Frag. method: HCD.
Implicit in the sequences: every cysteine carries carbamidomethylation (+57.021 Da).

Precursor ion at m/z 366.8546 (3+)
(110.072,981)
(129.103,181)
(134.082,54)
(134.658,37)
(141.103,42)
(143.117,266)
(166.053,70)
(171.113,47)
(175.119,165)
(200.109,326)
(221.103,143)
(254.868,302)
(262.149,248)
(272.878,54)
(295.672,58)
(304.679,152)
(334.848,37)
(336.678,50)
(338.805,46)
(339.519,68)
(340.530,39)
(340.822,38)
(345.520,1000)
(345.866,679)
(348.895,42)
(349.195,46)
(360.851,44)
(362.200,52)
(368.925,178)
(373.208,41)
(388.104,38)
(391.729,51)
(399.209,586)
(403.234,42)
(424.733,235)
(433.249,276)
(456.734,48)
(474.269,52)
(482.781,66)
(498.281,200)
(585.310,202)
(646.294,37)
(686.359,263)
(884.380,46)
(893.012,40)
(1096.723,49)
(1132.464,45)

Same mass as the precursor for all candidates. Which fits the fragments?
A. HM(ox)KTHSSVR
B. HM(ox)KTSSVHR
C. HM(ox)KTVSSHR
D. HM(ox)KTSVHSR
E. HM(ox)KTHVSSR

D
Matched b and y ions by option: 3 for A, 4 for B, 5 for C, 7 for D and 4 for E.

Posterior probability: 99%
Assignments: y1 (175.12) | y2 (262.15) | y3 (399.21) | y3++ (200.11) | y4 (498.28) | y5 (585.31) | y6 (686.36) | b2-CH4SO (221.10) | b3-CH4SO (349.20) | precursor-CH4SO+++ (345.52) | precursor-H2O+++ (360.85) | H immonium (110.07)